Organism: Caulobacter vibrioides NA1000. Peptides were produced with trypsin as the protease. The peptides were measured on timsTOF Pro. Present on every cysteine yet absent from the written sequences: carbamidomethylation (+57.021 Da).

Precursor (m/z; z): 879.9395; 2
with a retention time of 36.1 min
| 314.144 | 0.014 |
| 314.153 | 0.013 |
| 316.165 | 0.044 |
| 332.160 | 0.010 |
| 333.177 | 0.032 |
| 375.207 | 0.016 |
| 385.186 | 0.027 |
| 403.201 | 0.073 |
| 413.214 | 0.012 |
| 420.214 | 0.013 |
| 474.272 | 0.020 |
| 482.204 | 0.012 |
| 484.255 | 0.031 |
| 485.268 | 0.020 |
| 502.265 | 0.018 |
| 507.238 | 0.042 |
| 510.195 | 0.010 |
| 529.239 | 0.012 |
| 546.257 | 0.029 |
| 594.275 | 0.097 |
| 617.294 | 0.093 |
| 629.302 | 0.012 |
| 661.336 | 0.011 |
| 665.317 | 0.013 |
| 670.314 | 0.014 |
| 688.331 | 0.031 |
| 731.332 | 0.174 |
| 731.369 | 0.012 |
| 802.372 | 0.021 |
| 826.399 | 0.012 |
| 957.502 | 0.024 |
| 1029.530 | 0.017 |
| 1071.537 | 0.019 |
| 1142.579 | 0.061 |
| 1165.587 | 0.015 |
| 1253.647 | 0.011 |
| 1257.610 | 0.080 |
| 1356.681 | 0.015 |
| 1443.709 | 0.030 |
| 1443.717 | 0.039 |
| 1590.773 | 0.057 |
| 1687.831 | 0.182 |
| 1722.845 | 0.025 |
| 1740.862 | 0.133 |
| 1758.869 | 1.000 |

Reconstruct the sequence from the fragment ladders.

The neutral mass calculated from the precursor m/z 879.9395 and charge 2+ is 1757.864 Da.

The y ladder begins at 19.018 (water plus a proton) and is read from the C-terminus:
y ion 333.177: +314.159 = a gap that may be K + W (this step gives no order)
y ion 420.214: +87.037 = S
y ion 507.238: +87.024 = S
y ion 594.275: +87.037 = S
y ion 731.332: +137.057 = H
y ion 957.502: +226.170 = a gap consistent with L/I + L/I
y ion 1071.537: +114.035 = N
y ion 1142.579: +71.042 = A
y ion 1257.610: +115.031 = D
y ion 1356.681: +99.071 = V
y ion 1443.709: +87.028 = S
y ion 1590.773: +147.064 = F
y ion 1687.831: +97.058 = P
Difference between MH+ and the last y ion: 71.04 = A

b series, read from the N-terminus, beginning at a proton (1.007):
b ion 316.165: +315.158 = an unresolved gap
b ion 403.201: +87.036 = S
b ion 502.265: +99.064 = V
b ion 617.294: +115.029 = D
b ion 688.331: +71.037 = A
b ion 802.372: +114.041 = N
b ion 1165.587: +363.215 = an unresolved gap

That gives APFSVDAN{226.170}HSSS{314.159}; these steps do not settle the rest.

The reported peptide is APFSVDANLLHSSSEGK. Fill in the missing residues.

226.170 = LL (calculated 226.168)
314.159 = EGK (calculated 314.159)
The peptide's calculated mass is 1757.858 Da.

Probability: 99%
Assignments:
316.165 b3
332.160 int(PFS)
333.177 y3
385.186 b4-18
403.201 b4
420.214 y4
474.272 a5
484.255 b5-18
502.265 b5
507.238 y5
546.257 int(PFSVD)
594.275 y6
617.294 b6
629.302 y12(2+)
661.336 b13-18(2+)
670.314 b7-18
688.331 b7
731.332 y7
802.372 b8
826.399 y8-18
957.502 y9
1071.537 y10
1142.579 y11
1165.587 b11
1257.610 y12
1356.681 y13
1443.709 y14
1590.773 y15
1687.831 y16
1758.869 p